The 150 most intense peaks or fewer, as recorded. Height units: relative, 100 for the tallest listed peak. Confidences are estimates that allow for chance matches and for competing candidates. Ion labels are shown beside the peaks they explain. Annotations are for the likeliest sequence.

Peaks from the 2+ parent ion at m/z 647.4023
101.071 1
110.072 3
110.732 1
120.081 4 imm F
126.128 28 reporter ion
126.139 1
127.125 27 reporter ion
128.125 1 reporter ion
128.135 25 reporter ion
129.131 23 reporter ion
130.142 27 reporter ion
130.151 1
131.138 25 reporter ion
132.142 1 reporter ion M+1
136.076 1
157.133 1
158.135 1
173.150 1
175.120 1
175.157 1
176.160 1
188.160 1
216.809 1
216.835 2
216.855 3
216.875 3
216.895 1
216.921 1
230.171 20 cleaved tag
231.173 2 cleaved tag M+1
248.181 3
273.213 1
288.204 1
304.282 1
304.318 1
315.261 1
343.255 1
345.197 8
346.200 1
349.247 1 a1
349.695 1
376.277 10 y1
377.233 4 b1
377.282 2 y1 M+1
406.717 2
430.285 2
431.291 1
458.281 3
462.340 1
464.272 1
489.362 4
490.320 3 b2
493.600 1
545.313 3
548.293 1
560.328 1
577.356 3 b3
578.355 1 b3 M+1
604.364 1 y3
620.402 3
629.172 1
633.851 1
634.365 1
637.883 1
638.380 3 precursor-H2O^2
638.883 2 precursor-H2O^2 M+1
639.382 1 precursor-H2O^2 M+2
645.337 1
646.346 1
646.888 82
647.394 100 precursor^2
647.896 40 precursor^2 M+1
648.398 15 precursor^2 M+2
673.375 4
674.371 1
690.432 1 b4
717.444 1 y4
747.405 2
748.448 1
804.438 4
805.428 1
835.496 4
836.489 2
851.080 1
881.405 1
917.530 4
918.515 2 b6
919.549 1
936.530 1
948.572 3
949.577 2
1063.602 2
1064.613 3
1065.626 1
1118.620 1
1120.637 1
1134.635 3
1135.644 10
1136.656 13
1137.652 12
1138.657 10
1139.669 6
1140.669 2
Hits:
#1 (+229.16)-FLSLNNK(+229.16) (confidence 0.90)
Molecular formula: C54[13C]8H102N12[15N]2O15
Theoretical neutral mass: 1292.7858 Da
Precursor mass error: +3.3 ppm
Intensity explained: 61%
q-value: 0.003
Neutral mass: 1292.790 Da
Residues the ladder does not order: none

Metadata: Species of origin: Rattus norvegicus. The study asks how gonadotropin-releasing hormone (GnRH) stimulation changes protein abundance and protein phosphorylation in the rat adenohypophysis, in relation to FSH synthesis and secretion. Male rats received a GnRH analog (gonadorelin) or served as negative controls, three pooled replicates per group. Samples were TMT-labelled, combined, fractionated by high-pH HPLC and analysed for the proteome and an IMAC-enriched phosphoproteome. Conditions of this sample: material: adenohypophysis; multiplexed conditions: negative control and GnRH (gonadorelin) treated. The proteins had been digested by trypsin. Which instrument and fragmentation? Q Exactive HF and HCD.